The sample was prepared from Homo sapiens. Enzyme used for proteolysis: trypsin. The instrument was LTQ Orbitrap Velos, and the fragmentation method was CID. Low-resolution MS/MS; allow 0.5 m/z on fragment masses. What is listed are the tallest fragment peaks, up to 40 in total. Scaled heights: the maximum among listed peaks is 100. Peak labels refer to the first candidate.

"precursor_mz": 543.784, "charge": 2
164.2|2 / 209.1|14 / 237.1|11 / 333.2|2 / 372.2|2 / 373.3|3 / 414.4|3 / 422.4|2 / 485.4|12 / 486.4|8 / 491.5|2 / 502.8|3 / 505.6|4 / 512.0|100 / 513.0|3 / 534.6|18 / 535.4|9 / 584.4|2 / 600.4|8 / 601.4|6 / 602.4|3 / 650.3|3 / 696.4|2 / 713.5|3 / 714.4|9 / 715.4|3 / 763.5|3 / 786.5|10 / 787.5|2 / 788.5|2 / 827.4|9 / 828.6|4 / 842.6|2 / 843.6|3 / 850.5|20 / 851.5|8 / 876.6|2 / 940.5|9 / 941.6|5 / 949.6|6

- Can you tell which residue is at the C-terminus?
  K = lysine.

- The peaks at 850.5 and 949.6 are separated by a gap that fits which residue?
  The residue mass of valine (V) is 99.1, which matches the gap of 99.1.

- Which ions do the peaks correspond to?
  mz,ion
373.3,y3+ +LIK
850.5,y7+
949.6,y8+ +V
237.1,b2+ +HV
714.4,b6+
827.4,b7+ +L
940.5,b8+ +I
333.2,b3-H2O+
696.4,b6-H2O+
209.1,a2+
534.6,prec-H2O++
715.4,b6+ M+1
828.6,b7+ M+1
851.5,y7+ M+1
941.6,b8+ M+1

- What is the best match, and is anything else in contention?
  HVNM[Oxidation]SELIK
Confidence: secure

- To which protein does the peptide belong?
  Microtubule-associated protein 1 light chain 3 beta 2 (MAP1LC3B2, A6NCE7), residues 57 to 65; the same sequence is also encoded elsewhere (other genes: 1).